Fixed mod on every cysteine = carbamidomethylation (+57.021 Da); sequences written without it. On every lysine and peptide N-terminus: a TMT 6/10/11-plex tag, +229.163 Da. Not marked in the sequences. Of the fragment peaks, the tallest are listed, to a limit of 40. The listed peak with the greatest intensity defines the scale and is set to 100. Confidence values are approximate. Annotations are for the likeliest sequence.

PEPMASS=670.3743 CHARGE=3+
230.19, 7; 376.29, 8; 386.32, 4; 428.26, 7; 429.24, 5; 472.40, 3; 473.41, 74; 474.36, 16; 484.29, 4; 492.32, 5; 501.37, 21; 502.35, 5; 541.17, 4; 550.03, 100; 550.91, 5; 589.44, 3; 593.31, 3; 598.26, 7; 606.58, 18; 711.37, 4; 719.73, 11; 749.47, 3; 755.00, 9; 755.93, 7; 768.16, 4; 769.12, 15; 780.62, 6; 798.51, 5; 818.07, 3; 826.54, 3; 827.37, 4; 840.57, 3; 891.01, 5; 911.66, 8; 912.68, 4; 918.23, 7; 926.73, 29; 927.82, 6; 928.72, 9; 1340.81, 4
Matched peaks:
y1	376.29
b1	386.32
b5^2	428.26
y2	473.41
y2 iso1	474.36
b2-NH3	484.29
b6^2	492.32
b2	501.37
b2 iso1	502.35
b7^2	550.03
b3	598.26
b8^2	606.58
b10^2	719.73
y11^2	755.00
b11^2	769.12
y5	798.51
y6	911.66
y6 iso1	912.68
b9	1340.81
Candidate: RDPQEQDIEPVPK
Estimated probability: 99%
Other possibilities: -
Modifications: only the fixed ones
Formula: C82[13C]8H147N21[15N]2O28
Calculated monoisotopic mass: 2008.0995 Da
Share of listed intensity explained: 72%
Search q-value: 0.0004
Observed mass: 2008.101 Da

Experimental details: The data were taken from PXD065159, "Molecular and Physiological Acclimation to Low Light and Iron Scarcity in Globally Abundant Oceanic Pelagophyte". The sample material stems from Pelagomonas calceolata. Experimental condition: strain: CCMP1756; material: cells; medium: Aquil synthetic seawater; mixed conditions: iron replete, deplete and resupply at high and low light, day and night, plus pooled reference; fraction: 9. Digested with trypsin. Acquired on LTQ Orbitrap Velos with CID. Fragments were measured at unit resolution, so match them within 0.5 m/z.